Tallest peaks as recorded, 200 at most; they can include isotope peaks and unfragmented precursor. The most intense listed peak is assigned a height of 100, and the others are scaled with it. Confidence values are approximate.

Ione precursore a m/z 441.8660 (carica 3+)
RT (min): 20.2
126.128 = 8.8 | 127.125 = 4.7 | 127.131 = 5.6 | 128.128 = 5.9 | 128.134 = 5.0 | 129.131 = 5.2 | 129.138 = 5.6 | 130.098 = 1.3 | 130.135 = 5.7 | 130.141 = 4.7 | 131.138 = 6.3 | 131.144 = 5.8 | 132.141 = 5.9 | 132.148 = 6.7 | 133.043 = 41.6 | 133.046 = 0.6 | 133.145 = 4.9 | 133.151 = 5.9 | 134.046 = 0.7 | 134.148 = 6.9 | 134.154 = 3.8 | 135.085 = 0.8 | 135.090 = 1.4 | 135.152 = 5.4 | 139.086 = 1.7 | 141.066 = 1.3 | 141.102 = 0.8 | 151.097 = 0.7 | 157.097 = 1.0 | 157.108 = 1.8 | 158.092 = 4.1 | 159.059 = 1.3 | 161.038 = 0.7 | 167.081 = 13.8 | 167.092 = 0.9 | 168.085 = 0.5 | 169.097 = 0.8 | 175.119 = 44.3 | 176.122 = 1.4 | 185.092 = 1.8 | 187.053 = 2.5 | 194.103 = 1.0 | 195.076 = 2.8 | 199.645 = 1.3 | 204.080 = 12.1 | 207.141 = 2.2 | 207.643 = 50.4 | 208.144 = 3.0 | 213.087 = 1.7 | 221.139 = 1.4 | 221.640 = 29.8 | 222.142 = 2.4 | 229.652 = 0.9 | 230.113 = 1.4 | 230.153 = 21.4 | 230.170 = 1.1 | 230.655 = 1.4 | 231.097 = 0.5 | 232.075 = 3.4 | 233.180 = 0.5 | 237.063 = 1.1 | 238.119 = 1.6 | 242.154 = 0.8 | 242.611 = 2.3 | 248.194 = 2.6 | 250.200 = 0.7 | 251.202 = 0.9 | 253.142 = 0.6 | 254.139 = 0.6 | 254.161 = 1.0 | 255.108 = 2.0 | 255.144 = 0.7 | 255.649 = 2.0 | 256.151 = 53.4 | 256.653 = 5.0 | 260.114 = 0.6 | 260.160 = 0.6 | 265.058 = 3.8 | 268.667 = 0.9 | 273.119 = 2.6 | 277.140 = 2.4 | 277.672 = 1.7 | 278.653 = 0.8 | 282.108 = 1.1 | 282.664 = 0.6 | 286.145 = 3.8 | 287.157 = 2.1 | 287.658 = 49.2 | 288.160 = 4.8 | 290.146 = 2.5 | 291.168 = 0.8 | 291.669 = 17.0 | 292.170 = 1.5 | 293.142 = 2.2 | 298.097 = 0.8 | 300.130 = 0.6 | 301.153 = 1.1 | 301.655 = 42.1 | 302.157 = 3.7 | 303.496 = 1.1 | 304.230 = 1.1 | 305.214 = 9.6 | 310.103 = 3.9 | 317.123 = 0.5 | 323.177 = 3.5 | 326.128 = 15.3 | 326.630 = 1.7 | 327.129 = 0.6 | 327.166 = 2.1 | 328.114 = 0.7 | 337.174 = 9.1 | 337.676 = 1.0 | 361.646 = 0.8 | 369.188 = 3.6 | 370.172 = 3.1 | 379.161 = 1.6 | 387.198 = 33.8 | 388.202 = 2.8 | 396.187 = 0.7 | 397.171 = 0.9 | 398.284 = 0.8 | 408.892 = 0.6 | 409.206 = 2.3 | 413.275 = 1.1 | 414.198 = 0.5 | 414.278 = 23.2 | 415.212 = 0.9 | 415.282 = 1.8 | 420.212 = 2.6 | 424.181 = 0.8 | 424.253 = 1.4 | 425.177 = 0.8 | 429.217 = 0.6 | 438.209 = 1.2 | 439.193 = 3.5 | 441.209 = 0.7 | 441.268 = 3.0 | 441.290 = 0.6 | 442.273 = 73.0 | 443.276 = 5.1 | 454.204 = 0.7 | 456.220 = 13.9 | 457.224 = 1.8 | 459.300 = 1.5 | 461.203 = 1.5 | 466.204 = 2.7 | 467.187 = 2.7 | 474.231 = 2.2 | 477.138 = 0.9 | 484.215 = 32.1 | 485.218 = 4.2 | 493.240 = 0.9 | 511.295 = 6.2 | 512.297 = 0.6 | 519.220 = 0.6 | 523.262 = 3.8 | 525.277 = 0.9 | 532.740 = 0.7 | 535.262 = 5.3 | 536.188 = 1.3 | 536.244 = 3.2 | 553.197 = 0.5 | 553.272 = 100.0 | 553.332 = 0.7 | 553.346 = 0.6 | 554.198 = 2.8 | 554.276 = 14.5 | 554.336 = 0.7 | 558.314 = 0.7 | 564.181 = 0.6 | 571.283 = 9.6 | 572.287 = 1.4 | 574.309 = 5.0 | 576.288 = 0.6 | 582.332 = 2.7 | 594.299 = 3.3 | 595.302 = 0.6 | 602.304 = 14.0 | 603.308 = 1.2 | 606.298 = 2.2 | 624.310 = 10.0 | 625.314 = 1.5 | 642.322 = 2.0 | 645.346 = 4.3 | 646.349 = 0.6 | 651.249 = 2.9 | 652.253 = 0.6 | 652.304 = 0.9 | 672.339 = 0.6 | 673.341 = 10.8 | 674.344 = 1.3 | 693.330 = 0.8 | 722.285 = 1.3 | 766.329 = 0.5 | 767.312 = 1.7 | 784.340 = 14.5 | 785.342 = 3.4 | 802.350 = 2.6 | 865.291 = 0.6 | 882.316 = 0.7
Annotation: 126.128 tag reporter, 127.125 tag reporter, 127.131 tag reporter, 128.128 tag reporter, 128.134 tag reporter, 129.131 tag reporter, 129.138 tag reporter, 130.135 tag reporter, 130.141 tag reporter, 131.138 tag reporter, 131.144 tag reporter, 132.141 tag reporter, 132.148 tag reporter, 133.043 imm. C(cam), 133.145 tag reporter, 133.151 tag reporter, 134.148 tag reporter, 134.154 tag reporter, 135.152 tag reporter, 141.102 int. AP-28, 157.108 y_1-18, 158.092 y_1-17, 169.097 int. AP, 175.119 y_1, 176.122 y_1 13C, 185.092 int. PD-28, 194.103 y_3^2+, 204.080 int. C(+57.02)A-28, 213.087 int. PD, 221.640 b_1^2+, 222.142 b_1^2+ 13C, 232.075 int. C(+57.02)A, 237.063 int. PS(+79.97)-28, 265.058 int. PS(+79.97), 273.119 y_2-17, 277.140 y_5-98^2+, 290.146 y_2, 301.655 b_2^2+, 302.157 b_2^2+ 13C, 305.214 whole tag, 317.123 y_5-18^2+, 326.128 y_5^2+, 326.630 y_5^2+ 13C, 327.129 y_5^2+ 13C2, 337.174 b_3^2+, 337.676 b_3^2+ 13C, 361.646 y_6^2+, 369.188 y_3-18, 370.172 y_3-17, 387.198 y_3, 388.202 y_3 13C, 409.206 prec-98^3+, 414.278 a_1, 415.282 a_1 13C, 420.212 b_5-98^2+, 456.220 y_4-98, 457.224 y_4-98 13C, 477.138 int. PS(+79.97)PD, 536.188 y_4-18, 553.272 y_5-98, 554.198 y_4, 574.309 a_2, 602.304 b_2, 603.308 b_2 13C, 624.310 y_6-98, 625.314 y_6-98 13C, 645.346 a_3, 646.349 a_3 13C, 651.249 y_5, 652.253 y_5 13C, 673.341 b_3, 674.344 b_3 13C, 722.285 y_6, 784.340 y_7-98, 785.342 y_7-98 13C, 865.291 y_7-17, 882.316 y_7
ID: (+304.21)-HC(+57.02)APS(+79.97)PDR
Confidence: firm
Explained intensity: 55%
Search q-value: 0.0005
Protein match: RNA-binding protein 15 (RBM15, Q96T37)
Species: Homo sapiens
Measured neutral mass: 1322.576 Da

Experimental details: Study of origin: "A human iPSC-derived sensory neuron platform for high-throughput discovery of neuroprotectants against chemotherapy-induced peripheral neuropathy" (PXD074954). The sample is from Homo sapiens. Sample details: run type: fraction series; extract: Fe-NTA phosphopeptide enrichment; fraction: 19. Digestion was done with trypsin. Fragmentation was carried out by HCD, with Orbitrap Ascend as the instrument.